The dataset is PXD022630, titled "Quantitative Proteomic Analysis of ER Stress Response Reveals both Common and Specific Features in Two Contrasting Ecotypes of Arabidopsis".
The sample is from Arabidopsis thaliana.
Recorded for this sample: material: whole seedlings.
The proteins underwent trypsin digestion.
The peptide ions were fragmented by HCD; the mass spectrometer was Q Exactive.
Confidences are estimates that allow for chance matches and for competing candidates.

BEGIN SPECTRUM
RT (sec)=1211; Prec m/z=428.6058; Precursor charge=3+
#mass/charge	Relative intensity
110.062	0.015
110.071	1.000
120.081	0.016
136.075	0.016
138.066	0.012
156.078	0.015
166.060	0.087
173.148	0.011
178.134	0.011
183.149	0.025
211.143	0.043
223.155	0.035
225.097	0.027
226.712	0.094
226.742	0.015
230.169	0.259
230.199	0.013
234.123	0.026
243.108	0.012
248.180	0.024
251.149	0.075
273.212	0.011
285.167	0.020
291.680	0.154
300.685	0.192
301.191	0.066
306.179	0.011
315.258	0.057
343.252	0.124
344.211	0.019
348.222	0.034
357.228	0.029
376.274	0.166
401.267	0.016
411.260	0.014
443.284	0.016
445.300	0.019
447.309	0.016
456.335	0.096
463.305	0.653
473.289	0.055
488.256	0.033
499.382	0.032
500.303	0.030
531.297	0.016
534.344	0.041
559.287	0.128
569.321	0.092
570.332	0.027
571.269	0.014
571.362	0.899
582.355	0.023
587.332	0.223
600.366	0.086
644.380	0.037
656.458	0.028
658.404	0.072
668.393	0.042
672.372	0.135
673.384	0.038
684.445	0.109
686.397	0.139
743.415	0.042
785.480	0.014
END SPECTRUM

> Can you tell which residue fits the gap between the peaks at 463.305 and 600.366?
Measured gap 137.061 versus residue mass 137.059: a match to histidine (H).

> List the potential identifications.
[TMT6plex]-LLDIHSK[TMT6plex]
How sure: near certain
Could also be: -

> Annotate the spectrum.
{"110.071": "imm(H)", "223.155": "int(IH-CO)", "225.097": "int(HS)", "230.169": "tag ion", "251.149": "int(IH)", "291.680": "y3-H2O++", "300.685": "y3++", "301.191": "y3++ isotope", "315.258": "a1", "343.252": "b1", "348.222": "y4-H2O++", "357.228": "y4++", "376.274": "y1", "411.260": "b5++", "445.300": "y2-H2O", "456.335": "b2", "463.305": "y2", "571.362": "b3", "582.355": "y3-H2O", "600.366": "y3", "656.458": "a4", "684.445": "b4"}

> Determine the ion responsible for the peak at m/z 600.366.
m/z 600.366 is identified as y3, representing the last 3 residues (HSK), charge 1+.

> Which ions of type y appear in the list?
y1, y2, y3 and y4.